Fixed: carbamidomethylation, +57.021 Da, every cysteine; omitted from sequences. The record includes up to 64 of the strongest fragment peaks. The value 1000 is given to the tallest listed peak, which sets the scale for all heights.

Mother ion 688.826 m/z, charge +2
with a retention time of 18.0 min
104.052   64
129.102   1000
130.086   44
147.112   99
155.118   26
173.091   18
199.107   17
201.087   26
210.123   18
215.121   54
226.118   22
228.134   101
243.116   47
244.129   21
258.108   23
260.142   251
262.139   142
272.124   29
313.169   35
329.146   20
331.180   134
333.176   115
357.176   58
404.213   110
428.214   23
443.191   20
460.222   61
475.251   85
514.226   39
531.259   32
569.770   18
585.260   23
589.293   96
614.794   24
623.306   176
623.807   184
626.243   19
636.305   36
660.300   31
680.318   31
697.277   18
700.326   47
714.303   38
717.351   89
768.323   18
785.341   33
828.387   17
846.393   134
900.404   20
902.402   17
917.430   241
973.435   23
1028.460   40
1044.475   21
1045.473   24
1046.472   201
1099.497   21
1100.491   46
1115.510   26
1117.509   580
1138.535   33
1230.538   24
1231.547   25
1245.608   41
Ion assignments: 147.112 y1 +K | 262.139 y2 +D | 333.176 y3 +A | 404.213 y4 +A | 475.251 y5 +A | 589.293 y6 +N | 717.351 y7 +Q | 846.393 y8 +E | 917.430 y9 +A | 1046.472 y10 +E | 1117.509 y11 +A | 1245.608 y12 +K | 623.306 y12^2 | 260.142 b2 +MK | 331.180 b3 +A | 460.222 b4 +E | 531.259 b5 +A | 660.300 b6 +E | 902.402 b8 +QN | 973.435 b9 +A | 1044.475 b10 +A | 1115.510 b11 +A | 1230.538 b12 +D | 129.102 y1-18 | 130.086 y1-17 | 244.129 y2-18 | 700.326 y7-17 | 828.387 y8-18 | 900.404 y9-17 | 1028.460 y10-18 | 1099.497 y11-18 | 1100.491 y11-17 | 614.794 y12-17^2 | 243.116 b2-17 | 313.169 b3-18 | 443.191 b4-17 | 680.318 precursor-17^2 | 173.091 int AE-28 | 201.087 int AE | 258.108 int EQ | 272.124 int AEA | 329.146 int AEQ | 104.052 M immonium | 623.807 y12^2+i | 1045.473 b10+i | 1231.547 b12+i
Likeliest peptide: MKAEAEQNAAADK
Conf.: 99%
Also possible: -
Mods: none
Chemical formula: C55H93N17O22S
Calculated monoisotopic mass: 1375.6402 Da
Share of listed intensity explained: 88%
Backbone bonds with an ion: 12 of 12
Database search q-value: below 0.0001
Protein: Chaperone protein DnaK (dnaK, A0A2G8I9B2)
Location: 510-522
Organism: Prevotella intermedia
Observed mass: 1375.637 Da

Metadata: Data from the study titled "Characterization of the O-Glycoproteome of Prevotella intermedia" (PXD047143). The sample was prepared from Prevotella intermedia ATCC 25611 = DSM 20706. Conditions of this sample: strain: ATCC 25611. Proteolysis was carried out with trypsin. Source instrument: Orbitrap Fusion Lumos.